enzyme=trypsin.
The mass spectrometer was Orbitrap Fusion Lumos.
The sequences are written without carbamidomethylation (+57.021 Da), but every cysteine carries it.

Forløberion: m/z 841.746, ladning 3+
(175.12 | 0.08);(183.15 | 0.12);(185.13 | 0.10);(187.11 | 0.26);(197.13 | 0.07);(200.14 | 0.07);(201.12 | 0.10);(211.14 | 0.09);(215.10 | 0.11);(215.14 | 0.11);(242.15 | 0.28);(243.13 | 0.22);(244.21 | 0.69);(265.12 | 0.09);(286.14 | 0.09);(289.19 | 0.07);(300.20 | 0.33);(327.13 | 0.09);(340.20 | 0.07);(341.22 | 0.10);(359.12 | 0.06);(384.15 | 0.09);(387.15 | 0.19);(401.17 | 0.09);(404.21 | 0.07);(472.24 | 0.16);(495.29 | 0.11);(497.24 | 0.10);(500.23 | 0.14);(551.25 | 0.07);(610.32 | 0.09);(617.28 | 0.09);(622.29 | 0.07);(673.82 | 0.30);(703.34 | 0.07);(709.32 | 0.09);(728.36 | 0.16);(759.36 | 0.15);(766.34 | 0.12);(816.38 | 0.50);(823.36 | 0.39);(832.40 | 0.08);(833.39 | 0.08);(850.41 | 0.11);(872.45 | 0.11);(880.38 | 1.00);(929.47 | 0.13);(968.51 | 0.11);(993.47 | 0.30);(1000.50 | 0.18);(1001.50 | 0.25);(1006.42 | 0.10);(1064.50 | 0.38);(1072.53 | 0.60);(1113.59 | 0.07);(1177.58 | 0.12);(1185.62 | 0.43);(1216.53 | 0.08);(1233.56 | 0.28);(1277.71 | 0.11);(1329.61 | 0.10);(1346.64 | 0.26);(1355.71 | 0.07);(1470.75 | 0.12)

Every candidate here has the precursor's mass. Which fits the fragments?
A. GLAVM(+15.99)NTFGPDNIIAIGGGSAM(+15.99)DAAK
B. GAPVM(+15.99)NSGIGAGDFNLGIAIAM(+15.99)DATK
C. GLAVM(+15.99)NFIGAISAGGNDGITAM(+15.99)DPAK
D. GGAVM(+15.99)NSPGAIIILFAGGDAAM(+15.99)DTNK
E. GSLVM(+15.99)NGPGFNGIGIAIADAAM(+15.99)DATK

GLAVM(+15.99)NTFGPDNIIAIGGGSAM(+15.99)DAAK, listed as A.

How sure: high
Peaks accounted for:
880.38	y10
816.38	y10-CH4SO
823.36	y9
1064.50	y12
993.47	y11
242.15	b3
1233.56	b12
1346.64	b13
1000.50	y12-CH4SO
759.36	y9-CH4SO
929.47	y11-CH4SO
766.34	y8
1177.58	y13
850.41	b8
1329.61	b13-NH3
497.24	y11^2+
201.12	y2-NH3
341.22	b4
384.15	internal GPDN
709.32	y7
327.13	internal PDN
833.39	b8-NH3
1216.53	b12-NH3
832.40	b8-H2O
703.34	b7
622.29	y6
404.21	y4
1113.59	y13-CH4SO
289.19	y3
200.14	y2-H2O
551.25	y5